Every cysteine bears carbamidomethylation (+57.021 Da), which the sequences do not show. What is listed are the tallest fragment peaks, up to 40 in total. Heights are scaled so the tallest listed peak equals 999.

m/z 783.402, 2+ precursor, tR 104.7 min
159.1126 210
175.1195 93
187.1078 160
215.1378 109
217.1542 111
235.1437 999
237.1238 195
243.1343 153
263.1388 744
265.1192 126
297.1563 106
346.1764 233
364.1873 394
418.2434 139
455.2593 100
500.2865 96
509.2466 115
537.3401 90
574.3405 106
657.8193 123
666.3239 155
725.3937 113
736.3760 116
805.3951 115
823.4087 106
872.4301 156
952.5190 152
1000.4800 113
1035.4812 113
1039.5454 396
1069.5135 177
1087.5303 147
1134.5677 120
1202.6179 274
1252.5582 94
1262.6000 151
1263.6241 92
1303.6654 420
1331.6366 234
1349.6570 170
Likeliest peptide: VYTYSGGLHGVGASVV
Match confidence: confident
PTMs: none | Molecular formula: C71H108N18O22 | Calculated monoisotopic mass: 1564.7886 Da | Bond coverage: 9 of 15 | Species: Aquifex aeolicus
Peaks accounted for: 159.11 = internal-SV-CO; 187.11 = internal-SV; 217.15 = y2+; 235.14 = a2+; 237.12 = internal-YT-CO; 263.14 = b2+; 265.12 = internal-YT; 346.18 = b3-H2O+; 364.19 = b3+; 509.25 = b4-H2O+; 666.32 = b14-H2O++; 725.39 = y8+; 823.41 = b8-H2O+; 952.52 = y11+; 1035.48 = b10+; 1039.55 = y12+; 1134.57 = b11+; 1202.62 = y13+; 1262.60 = b13+; 1303.67 = y14+; 1331.64 = b14-H2O+; 1349.66 = b14+

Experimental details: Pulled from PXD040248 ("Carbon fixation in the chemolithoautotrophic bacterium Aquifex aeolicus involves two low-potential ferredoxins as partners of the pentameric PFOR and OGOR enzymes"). Derived from Aquifex aeolicus. Recorded for this sample: strain: VF5; material: cells; medium: SME mineral medium with thiosulfate under H2/CO2; time: late exponential phase; extract: total protein extract (5% SDS), S-Trap digestion. Proteins were subjected to digestion with trypsin. The peptide ions were fragmented by HCD; the mass spectrometer was Q Exactive.